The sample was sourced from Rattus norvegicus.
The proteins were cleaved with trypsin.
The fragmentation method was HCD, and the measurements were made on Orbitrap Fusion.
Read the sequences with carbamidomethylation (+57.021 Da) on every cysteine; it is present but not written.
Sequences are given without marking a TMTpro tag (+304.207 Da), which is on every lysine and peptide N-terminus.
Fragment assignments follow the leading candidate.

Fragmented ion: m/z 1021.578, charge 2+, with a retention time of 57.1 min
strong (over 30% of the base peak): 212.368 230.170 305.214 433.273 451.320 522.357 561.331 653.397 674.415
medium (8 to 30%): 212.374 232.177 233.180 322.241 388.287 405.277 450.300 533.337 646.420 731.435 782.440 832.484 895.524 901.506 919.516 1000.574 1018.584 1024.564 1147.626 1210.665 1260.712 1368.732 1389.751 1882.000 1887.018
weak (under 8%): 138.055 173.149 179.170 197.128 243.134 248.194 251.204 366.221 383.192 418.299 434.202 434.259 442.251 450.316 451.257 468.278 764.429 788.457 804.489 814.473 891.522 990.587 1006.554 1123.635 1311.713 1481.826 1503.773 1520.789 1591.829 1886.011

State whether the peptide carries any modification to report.
The answer is no.

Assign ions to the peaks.
y1 = 451.32; y2 = 522.36; y3 = 653.40; y4 = 782.44; y5 = 895.52; y6 = 1024.56; y7 = 1123.64; y8 = 1210.67; y9 = 1311.71; y10 = 1368.73; y11 = 1481.83; b1 = 433.27; b2 = 561.33; b3 = 674.42; b4 = 731.44; b5 = 832.48; b6 = 919.52; b7 = 1018.58; b8 = 1147.63; b9 = 1260.71; b10 = 1389.75; b11 = 1520.79; b12 = 1591.83; y4-H2O = 764.43; y6-H2O = 1006.55; b5-H2O = 814.47; b6-H2O = 901.51; b7-H2O = 1000.57; b11-NH3 = 1503.77; a1 = 405.28; a2 = 533.34; a3 = 646.42; a5 = 804.49; a6 = 891.52; a7 = 990.59; int EL = 243.13; cleaved tag = 305.21

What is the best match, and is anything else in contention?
{"QQLGTSVELEMAK": "firm"}

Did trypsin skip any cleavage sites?
It has none.